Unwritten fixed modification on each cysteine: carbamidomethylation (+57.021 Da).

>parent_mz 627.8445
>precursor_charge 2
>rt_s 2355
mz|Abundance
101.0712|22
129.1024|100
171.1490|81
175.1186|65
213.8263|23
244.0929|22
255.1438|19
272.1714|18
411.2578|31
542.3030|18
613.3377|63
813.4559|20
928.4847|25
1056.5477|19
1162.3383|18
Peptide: VVQDSLAAAGAPR, 0.99
Modified residues: none
Chemical formula: C53H91N17O18
Share of listed intensity explained: 68%
Bonds covered: 7 of 12
Precursor neutral mass: 1253.674 Da
Annotated peaks:
- Imm-Q, 101.0712
- a2, 171.1490
- y1, 175.1186
- int. QD, 244.0929
- y2-NH3, 255.1438
- y2, 272.1714
- y6, 542.3030
- y7, 613.3377
- y9, 813.4559
- y10, 928.4847
- y11, 1056.5477

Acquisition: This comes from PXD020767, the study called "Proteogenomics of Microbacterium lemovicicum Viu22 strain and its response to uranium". Source organism: Microbacterium sp. LEw-1055. Recorded for this sample: strain: Viu22. Protease for the digest: trypsin. The spectra were recorded on Q Exactive HF.